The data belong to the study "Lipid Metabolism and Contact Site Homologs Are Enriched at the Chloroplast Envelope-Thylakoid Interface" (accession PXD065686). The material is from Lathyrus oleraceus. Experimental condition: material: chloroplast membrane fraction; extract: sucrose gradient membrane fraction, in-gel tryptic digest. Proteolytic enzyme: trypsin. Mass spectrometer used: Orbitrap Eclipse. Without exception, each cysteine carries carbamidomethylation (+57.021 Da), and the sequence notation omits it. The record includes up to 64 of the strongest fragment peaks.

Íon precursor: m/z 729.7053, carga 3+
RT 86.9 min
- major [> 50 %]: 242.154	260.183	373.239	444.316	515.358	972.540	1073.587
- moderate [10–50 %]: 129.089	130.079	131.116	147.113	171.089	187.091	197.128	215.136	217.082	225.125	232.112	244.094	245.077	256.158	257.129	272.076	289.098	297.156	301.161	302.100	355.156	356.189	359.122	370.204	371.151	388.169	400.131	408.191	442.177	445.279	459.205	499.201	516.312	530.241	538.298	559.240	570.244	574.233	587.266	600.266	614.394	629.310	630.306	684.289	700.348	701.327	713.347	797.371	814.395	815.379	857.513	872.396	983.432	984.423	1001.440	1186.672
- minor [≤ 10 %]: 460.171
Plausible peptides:
1. LQQCVADGELTDENVAALLK (99%)
Precursor mass error: +2.4 ppm
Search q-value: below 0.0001
Order not shown by the fragments: L1-Q2, Q3-C4, E13-V15, A17-L19
Ions assigned:
y1: 147.113
y4: 444.316
y5: 515.358
y8: 857.513
y9: 972.540
y10: 1073.587
y11: 1186.672
b2: 242.154
b4: 530.241
b5: 629.310
b6: 700.348
b7: 815.379
b8: 872.396
b9: 1001.440
b2-NH3: 225.125
b7-H2O: 797.371
b9-H2O: 983.432
internal-TD: 217.082
internal-EN: 244.094
internal-DE: 245.077
internal-QC: 289.098
internal-DGE: 302.100
internal-DEN: 359.122
internal-QCV: 388.169
internal-QCVA: 459.205
internal-TDEN: 460.171